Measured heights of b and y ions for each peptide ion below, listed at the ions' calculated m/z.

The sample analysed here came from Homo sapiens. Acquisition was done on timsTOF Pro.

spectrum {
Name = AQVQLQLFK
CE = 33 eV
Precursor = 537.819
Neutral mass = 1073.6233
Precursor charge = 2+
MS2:
776.4665 ... 100 = y6+
200.1030 ... 84 = b2+
648.4079 ... 63 = y5+
875.5349 ... 54 = y7+
294.1812 ... 35 = y2+
535.3239 ... 34 = y4+
299.1714 ... 22 = b3+
407.2653 ... 19 = y3+
1003.5935 ... 10 = y8+
}

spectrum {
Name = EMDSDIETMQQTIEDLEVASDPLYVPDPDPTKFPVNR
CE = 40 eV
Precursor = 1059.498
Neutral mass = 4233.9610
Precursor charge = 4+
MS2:
927.9911 ... 100 = y16++
585.8170 ... 92 = y10++
1064.5391 ... 85 = y19++
822.9227 ... 76 = y14++
691.2603 ... 70 = b6+
985.5045 ... 68 = y17++
578.1763 ... 59 = b5+
879.4647 ... 55 = y15++
1292.6501 ... 54 = y23++
1029.0205 ... 49 = y18++
1114.0734 ... 49 = y20++
958.5469 ... 48 = y8+
921.3506 ... 46 = b8+
485.2831 ... 44 = y4+
691.8568 ... 42 = y12++
820.3029 ... 41 = b7+
1052.3911 ... 36 = b9+
1357.1714 ... 36 = y24++
1178.5946 ... 31 = y21++
1382.7063 ... 25 = y12+
1657.8162 ... 12 = y29++
1180.4497 ... 7 = b10+
}

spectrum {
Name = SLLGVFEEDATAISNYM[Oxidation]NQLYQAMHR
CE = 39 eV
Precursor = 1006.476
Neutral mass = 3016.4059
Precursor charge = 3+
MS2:
470.2973 ... 100 = b5+
1071.9884 ... 88 = y18++
1136.5096 ... 85 = y19++
617.3657 ... 62 = b6+
1014.4749 ... 56 = y17++
642.3140 ... 54 = y5+
1201.0310 ... 54 = y20++
792.8560 ... 53 = y12++
735.8345 ... 52 = y11++
805.3774 ... 45 = y6+
514.2555 ... 44 = y4+
978.9564 ... 44 = y16++
1352.6101 ... 44 = y23++
875.4509 ... 41 = b8+
1274.5652 ... 33 = y21++
990.4778 ... 25 = b9+
}

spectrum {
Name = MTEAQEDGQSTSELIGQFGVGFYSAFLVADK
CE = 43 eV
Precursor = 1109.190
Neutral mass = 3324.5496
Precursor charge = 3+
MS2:
824.9221 ... 100 = y15++
690.2763 ... 88 = b6+
909.9749 ... 82 = y17++
545.3293 ... 78 = y5+
850.4669 ... 59 = y8+
561.2337 ... 54 = b5+
853.4329 ... 53 = y16++
432.2453 ... 48 = y4+
333.1768 ... 46 = y3+
1394.5376 ... 37 = b13+
1316.6885 ... 34 = y12+
1217.6201 ... 34 = y11+
1013.5302 ... 27 = y9+
990.3833 ... 25 = b9+
1373.7100 ... 16 = y13+
763.4349 ... 6 = y7+
760.8928 ... 5 = y14++
}

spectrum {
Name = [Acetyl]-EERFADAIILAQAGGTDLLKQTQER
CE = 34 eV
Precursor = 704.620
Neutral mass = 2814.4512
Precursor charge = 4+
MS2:
1071.0817 ... 100 = y20++
661.3264 ... 64 = y5+
451.7563 ... 64 = y7++
902.5054 ... 53 = y7+
1015.5895 ... 53 = y8+
789.4213 ... 52 = y6+
1106.6002 ... 8 = y21++
}

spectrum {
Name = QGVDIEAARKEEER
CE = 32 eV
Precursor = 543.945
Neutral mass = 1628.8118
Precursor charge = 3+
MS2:
559.2834 ... 100 = y9++
433.2041 ... 63 = y3+
494.7621 ... 62 = y8++
751.3839 ... 54 = y13++
304.1616 ... 47 = y2+
562.2467 ... 46 = y4+
615.8255 ... 41 = y10++
722.8732 ... 24 = y12++
673.3389 ... 13 = y11++
}

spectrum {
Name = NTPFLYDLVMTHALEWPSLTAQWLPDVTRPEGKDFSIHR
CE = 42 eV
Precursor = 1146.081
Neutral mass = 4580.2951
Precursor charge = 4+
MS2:
313.1506 ... 100 = b3+
1115.0560 ... 100 = b19++
851.3934 ... 74 = b7+
877.4526 ... 70 = y15++
966.4717 ... 66 = b16++
1177.1060 ... 65 = y20++
1165.5800 ... 63 = b20++
1027.0343 ... 62 = y17++
808.9107 ... 43 = b14++
933.9947 ... 37 = y16++
736.3665 ... 26 = b6+
}

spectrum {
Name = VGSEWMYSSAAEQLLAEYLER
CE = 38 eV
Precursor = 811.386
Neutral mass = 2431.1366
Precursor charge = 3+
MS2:
780.3887 ... 100 = y6+
1006.5568 ... 78 = y8+
417.2456 ... 64 = y3+
355.1794 ... 51 = y5++
1263.6580 ... 49 = y10+
1098.4561 ... 43 = b10+
690.2916 ... 41 = b6+
709.3515 ... 40 = y5+
1169.4932 ... 40 = b11+
1298.5358 ... 39 = b12+
853.3549 ... 37 = b7+
559.2511 ... 35 = b5+
940.3869 ... 35 = b8+
567.8113 ... 34 = y9++
304.1616 ... 32 = y2+
893.4727 ... 32 = y7+
580.3090 ... 26 = y4+
1134.6154 ... 24 = y9+
1426.5944 ... 22 = b13+
1027.4189 ... 15 = b9+
}

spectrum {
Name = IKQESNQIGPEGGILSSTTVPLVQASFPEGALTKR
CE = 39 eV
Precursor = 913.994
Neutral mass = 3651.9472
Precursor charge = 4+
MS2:
669.8361 ... 100 = b13++
1045.0680 ... 89 = y20++
726.3781 ... 75 = b14++
782.9201 ... 75 = b15++
807.4541 ... 63 = y15++
1018.5680 ... 62 = y9+
907.5121 ... 59 = y17++
370.2449 ... 51 = b3+
641.3253 ... 49 = b12++
1451.7489 ... 45 = b14+
1101.6101 ... 37 = y21++
871.4996 ... 33 = y8+
941.5051 ... 27 = b8+
998.5266 ... 17 = b9+
958.0360 ... 7 = y18++
1105.6000 ... 7 = y10+
1613.9010 ... 7 = y15+
}

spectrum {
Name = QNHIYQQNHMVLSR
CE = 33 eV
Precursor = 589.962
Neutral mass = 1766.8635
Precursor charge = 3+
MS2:
474.3035 ... 100 = y4+
380.1677 ... 92 = b3+
605.3439 ... 78 = y5+
784.3737 ... 66 = b6+
371.7051 ... 61 = y6++
856.4458 ... 59 = y7+
493.2518 ... 58 = b4+
638.3168 ... 51 = y10++
984.5043 ... 51 = y8+
742.4028 ... 49 = y6+
}

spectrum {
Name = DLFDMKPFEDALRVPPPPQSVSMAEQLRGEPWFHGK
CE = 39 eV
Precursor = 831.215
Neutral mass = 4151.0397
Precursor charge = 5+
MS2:
886.9305 ... 100 = y15++
742.3757 ... 95 = y12++
887.9453 ... 84 = b15++
839.4189 ... 74 = b14++
1044.0100 ... 69 = y18++
777.8942 ... 64 = y13++
771.3937 ... 62 = y6+
1092.5364 ... 57 = y19++
1141.0627 ... 57 = y20++
843.4145 ... 54 = y14++
1097.5537 ... 54 = b19++
655.2921 ... 52 = b11++
936.4717 ... 51 = b16++
1141.0697 ... 51 = b20++
789.8847 ... 49 = b13++
936.4647 ... 44 = y16++
750.3491 ... 34 = b6+
341.1932 ... 33 = y3+
622.2542 ... 32 = b5+
979.9807 ... 31 = y17++
984.9980 ... 27 = b17++
}

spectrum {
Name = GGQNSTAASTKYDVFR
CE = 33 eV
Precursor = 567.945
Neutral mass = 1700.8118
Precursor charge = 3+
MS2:
508.2640 ... 100 = y8++
421.2558 ... 61 = y3+
616.2686 ... 55 = b7+
1086.5579 ... 41 = y9+
543.7825 ... 40 = y9++
629.8250 ... 39 = y11++
536.2827 ... 38 = y4+
699.3461 ... 37 = y5+
579.3011 ... 35 = y10++
730.3624 ... 33 = y13++
357.1517 ... 26 = b4+
827.4410 ... 20 = y6+
928.4887 ... 15 = y7+
1015.5208 ... 5 = y8+
}